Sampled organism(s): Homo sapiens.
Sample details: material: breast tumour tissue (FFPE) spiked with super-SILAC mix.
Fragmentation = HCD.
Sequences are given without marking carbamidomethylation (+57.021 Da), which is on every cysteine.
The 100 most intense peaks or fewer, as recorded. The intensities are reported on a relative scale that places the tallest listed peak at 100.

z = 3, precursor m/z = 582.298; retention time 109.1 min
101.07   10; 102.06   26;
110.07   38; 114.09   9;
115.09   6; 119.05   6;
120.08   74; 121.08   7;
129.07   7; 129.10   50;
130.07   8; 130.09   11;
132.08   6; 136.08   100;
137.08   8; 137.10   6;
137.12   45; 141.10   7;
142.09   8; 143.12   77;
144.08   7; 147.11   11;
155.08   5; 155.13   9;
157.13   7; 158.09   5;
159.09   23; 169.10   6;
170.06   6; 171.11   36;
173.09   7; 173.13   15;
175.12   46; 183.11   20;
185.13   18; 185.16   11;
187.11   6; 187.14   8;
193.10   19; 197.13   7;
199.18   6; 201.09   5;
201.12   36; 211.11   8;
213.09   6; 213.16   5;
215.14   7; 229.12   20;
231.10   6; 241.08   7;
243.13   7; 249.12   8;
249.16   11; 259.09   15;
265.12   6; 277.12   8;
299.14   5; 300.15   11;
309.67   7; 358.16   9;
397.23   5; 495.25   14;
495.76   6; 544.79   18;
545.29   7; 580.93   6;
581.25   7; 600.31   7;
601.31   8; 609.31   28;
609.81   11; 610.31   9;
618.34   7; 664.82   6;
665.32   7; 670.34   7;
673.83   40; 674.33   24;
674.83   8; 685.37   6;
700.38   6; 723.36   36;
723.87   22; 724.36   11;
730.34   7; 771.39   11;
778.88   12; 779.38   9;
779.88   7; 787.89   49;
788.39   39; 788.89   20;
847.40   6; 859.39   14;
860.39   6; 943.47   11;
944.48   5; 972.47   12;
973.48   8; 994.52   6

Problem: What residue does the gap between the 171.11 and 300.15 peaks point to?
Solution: The match is glutamate (E): gap 129.04, residue mass 129.04.

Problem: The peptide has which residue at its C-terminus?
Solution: R, arginine.

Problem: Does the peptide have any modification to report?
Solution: No modification to report.

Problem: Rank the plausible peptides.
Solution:
  AVEVEEVIEESRAER (confidence 99%)

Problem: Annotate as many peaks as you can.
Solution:
  102.06 E immonium
  143.12 a2
  158.09 y1-NH3
  171.11 b2
  175.12 y1
  300.15 b3
  309.67 y5 2+
  358.16 internal EVE
  495.25 y8 2+
  495.76 y8 2+ 13C
  544.79 y9 2+
  545.29 y9 2+ 13C
  600.31 y10-H2O 2+
  601.31 y5-NH3
  609.31 y10 2+
  609.81 y10 2+ 13C
  610.31 y10 2+ 13C2
  618.34 y5
  664.82 y11-H2O 2+
  665.32 y11-NH3 2+
  673.83 y11 2+
  674.33 y11 2+ 13C
  674.83 y11 2+ 13C2
  723.36 y12 2+
  723.87 y12 2+ 13C
  730.34 y6-NH3
  778.88 y13-H2O 2+
  779.38 y13-H2O 2+ 13C
  779.88 y13-H2O 2+ 13C2
  787.89 y13 2+
  788.39 y13 2+ 13C
  788.89 y13 2+ 13C2
  859.39 y7-NH3
  860.39 y7-NH3 13C
  972.47 y8-NH3
  973.48 y8-NH3 13C

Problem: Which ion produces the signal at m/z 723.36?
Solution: m/z 723.36 represents y12 2+, namely the last 12 residues (VEEVIEESRAER), charge 2+.

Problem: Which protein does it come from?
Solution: Caveolae-associated protein 1 (CAVIN1, Q6NZI2), residues 206 to 220.

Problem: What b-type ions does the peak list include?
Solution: b2 and b3.